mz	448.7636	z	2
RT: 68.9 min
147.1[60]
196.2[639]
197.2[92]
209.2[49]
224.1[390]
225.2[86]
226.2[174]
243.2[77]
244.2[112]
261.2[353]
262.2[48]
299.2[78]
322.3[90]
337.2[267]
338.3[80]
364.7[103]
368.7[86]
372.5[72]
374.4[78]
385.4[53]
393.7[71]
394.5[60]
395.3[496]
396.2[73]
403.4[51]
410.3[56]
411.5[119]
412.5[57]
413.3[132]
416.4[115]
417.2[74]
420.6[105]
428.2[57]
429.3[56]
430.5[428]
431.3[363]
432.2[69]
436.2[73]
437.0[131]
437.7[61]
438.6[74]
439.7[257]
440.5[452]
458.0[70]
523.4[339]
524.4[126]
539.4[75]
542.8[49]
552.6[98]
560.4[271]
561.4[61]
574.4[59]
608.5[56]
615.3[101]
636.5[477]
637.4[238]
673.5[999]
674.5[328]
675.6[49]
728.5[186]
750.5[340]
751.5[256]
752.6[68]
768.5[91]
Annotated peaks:
| m/z | ion |
|---|---|
| 147.1 | y1 +K |
| 615.3 | y5 |
| 768.5 | y6 +H[Oxidation] |
| 411.5 | b3 +QH[Oxidation]E |
| 750.5 | b6 +IIL |
| 243.2 | y2-NH3 |
| 439.7 | precursor-H2O²⁺ |
Proposed peptides:
1. QH[Oxidation]EIILK (50%)

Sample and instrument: This one is from Homo sapiens. Conditions of this sample: material: carotid atherosclerotic plaque tissue; clinical group: carotid atherosclerosis; method: SDS-PAGE in-gel tryptic digest, label-free LC-MS/MS; fraction: gel band 4. Proteolysis was carried out with trypsin. Method used for fragmentation: CID. Expect fragment mass errors of up to 0.5 m/z.